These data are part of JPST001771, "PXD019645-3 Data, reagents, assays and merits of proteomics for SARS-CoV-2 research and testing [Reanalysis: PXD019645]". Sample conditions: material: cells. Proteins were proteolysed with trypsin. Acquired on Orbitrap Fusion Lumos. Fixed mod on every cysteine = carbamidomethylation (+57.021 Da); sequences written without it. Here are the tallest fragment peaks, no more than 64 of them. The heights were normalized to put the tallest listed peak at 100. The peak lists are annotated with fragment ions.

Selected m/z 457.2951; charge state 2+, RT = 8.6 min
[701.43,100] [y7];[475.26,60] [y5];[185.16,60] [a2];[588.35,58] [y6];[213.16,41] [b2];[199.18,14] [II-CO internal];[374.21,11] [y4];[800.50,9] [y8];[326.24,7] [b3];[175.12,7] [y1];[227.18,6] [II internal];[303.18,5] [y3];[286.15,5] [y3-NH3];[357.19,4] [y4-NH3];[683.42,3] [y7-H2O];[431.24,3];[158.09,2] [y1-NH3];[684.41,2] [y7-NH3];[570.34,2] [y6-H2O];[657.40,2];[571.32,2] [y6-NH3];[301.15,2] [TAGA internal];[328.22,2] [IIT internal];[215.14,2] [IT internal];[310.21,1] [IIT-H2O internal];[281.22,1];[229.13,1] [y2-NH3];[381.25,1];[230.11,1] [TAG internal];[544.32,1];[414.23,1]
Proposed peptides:
1) LVIITAGAR (0.99)
Mods: none | Theoretical neutral mass: 912.5757 Da | Error: -0.0 ppm | Intensity explained: 98% | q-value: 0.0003 | Observed mass: 912.576 Da